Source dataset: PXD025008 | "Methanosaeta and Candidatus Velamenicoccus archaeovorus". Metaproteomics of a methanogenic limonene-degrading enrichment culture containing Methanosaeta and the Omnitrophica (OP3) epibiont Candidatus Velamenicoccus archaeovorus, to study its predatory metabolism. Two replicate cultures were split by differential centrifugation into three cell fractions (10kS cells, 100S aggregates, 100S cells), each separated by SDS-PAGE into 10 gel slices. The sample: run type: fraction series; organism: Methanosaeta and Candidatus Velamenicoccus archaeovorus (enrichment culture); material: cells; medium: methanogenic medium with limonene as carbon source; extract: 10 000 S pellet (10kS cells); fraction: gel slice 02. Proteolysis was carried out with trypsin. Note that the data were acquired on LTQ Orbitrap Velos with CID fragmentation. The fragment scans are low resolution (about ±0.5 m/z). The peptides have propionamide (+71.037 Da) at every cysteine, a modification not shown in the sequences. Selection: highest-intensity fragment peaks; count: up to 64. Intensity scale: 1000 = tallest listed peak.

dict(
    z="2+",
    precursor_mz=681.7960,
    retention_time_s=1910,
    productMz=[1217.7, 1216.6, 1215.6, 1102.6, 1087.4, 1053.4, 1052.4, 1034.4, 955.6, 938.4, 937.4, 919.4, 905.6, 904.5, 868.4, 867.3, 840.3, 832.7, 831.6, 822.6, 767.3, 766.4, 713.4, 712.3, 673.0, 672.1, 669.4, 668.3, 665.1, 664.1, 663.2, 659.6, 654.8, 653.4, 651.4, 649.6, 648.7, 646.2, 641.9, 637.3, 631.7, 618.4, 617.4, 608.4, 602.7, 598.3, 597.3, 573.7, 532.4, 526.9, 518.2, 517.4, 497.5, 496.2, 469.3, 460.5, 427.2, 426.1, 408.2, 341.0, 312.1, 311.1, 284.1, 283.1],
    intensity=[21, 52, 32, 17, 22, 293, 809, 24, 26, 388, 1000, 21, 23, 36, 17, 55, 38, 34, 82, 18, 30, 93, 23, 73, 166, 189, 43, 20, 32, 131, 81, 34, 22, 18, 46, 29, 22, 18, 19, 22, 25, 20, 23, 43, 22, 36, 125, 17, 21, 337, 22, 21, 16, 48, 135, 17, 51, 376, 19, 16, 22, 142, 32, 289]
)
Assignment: FYDPQDTGYEK
Est. probability: 99%
PTMs: none
Formula: C62H83N13O22
Theoretical neutral mass: 1361.5776 Da
Precursor mass error: -0.1 ppm
Share of listed intensity explained: 77%
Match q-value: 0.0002
Measured neutral mass: 1361.577 Da
Order taken from the database: G8-Y9
Annotated peaks: 496.2 -> y4+; 597.3 -> y5+; 712.3 -> y6+; 840.3 -> y7+; 937.4 -> y8+; 469.3 -> y8++; 1052.4 -> y9+; 526.9 -> y9++; 1215.6 -> y10+; 608.4 -> y10++; 311.1 -> b2+; 426.1 -> b3+; 651.4 -> b5+; 766.4 -> b6+; 867.3 -> b7+; 1087.4 -> b9+; 1216.6 -> b10+; 919.4 -> y8-H2O+; 1034.4 -> y9-H2O+; 408.2 -> b3-H2O+; 283.1 -> a2+; 427.2 -> b3+ iso1; 598.3 -> y5+ iso1; 713.4 -> y6+ iso1; 767.3 -> b6+ iso1; 868.4 -> b7+ iso1; 938.4 -> y8+ iso1; 1053.4 -> y9+ iso1; 1217.7 -> b10+ iso1